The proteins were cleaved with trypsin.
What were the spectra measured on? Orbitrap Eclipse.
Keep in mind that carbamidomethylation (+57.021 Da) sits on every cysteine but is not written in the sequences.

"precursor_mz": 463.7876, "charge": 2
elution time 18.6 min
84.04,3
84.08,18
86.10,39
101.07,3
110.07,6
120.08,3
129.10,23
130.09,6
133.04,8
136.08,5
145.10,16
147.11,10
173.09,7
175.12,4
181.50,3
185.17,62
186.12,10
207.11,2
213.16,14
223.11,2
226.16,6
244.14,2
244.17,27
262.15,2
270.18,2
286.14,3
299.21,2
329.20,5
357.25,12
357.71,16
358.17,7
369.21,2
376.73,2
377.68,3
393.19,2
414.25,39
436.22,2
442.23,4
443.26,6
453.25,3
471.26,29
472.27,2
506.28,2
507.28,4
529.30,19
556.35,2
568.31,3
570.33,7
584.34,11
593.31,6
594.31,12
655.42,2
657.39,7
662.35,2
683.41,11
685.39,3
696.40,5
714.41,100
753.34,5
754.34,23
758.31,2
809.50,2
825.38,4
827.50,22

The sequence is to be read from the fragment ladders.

The precursor at m/z 463.7876 with charge 2+ has a neutral mass of 925.561 Da.

We read the y series from the C-terminus, starting from water plus a proton (19.018):
y1 147.11: +128.09 = K
y2 244.17: +97.06 = P
y3 357.25: +113.08 = L/I
y4 472.27: +115.02 = D
y5 529.30: +57.03 = G
y6 657.39: +128.09 = K
y7 714.41: +57.02 = G
y8 827.50: +113.09 = L/I
From the end of the y ladder to the whole peptide (MH+): 99.07 = V

The b series goes from the N-terminus, and its starting value is a proton (1.007):
b2 213.16: +212.15 = a mass that would fit L/I + V
b3 270.18: +57.02 = G
b? 570.33: +300.15 = an unresolved gap
b? 683.41: +113.08 = L/I
From the final b ion to the whole peptide (MH+ minus water): 225.15 = a mass that would fit K + P

The peptide comes out as VLGKGDLPK, calculated mass 925.560 Da. The mass differences alone cannot distinguish L from I.

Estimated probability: 0.99
Ion assignments: 84.08 = immonium K-NH3; 86.10 = immonium L/I; 129.10 = y1-H2O; 130.09 = y1-NH3; 147.11 = y1; 185.17 = a2; 186.12 = int GK; 213.16 = b2; 226.16 = y2-H2O; 244.17 = y2; 270.18 = b3; 286.14 = int GDL; 299.21 = int LGK; 329.20 = y6 2+; 357.25 = y3; 357.71 = y7 2+; 358.17 = int GKGD; 414.25 = y8 2+; 472.27 = y4; 529.30 = y5; 570.33 = b6; 655.42 = a7; 657.39 = y6; 683.41 = b7; 696.40 = y7-H2O; 714.41 = y7; 809.50 = y8-H2O; 827.50 = y8
Looks chimeric with: TACSLMSR/2 at m/z 463.22, with 173.09 = b2; 175.12 = y1; 262.15 = y2; 393.19 = y3; 506.28 = y4; 593.31 = y5; 753.34 = y6